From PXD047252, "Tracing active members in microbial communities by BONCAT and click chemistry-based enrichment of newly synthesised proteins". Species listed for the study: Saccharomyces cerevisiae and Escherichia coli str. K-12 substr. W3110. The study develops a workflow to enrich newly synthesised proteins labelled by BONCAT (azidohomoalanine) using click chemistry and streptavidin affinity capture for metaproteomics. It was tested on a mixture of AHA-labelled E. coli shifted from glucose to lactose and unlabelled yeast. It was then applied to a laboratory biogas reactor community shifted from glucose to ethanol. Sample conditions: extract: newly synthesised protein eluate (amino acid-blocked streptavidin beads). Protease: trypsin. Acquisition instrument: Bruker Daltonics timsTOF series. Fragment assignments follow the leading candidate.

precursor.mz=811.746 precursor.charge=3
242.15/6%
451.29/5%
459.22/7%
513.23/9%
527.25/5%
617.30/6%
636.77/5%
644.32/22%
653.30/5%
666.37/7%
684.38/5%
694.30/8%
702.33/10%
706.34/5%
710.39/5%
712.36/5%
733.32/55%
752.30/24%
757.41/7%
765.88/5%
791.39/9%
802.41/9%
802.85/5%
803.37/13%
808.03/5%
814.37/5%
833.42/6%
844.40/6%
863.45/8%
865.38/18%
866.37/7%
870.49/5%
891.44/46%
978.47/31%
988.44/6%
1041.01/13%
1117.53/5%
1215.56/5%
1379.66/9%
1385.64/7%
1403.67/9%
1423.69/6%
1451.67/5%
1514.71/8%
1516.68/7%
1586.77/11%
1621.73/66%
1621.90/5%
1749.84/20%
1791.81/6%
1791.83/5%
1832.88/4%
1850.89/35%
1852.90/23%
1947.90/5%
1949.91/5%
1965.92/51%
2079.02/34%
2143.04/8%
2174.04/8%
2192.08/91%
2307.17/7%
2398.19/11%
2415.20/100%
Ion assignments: b2 242.15, b4-17 451.29, b6 684.38, y13^2 712.36, y8 833.42, y13 1423.69, y14 1586.77, y15 1749.84, y16-18 1832.88, y16 1850.89, y17-18 1947.90, y17 1965.92, y18 2079.02, y19-18 2174.04, y19 2192.08
Top candidate: QILLDTYYGRDYVEGETAAKK
P(correct): 90%
Mods: none
Elemental formula: C109H169N27O36
Theoretical neutral mass: 2432.2224 Da
Cleavages seen: 8 of 20
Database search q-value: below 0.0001
Source protein: Bifunctional aldehyde-alcohol dehydrogenase AdhE (adhE, P0A9Q8)
Taxon: Escherichia coli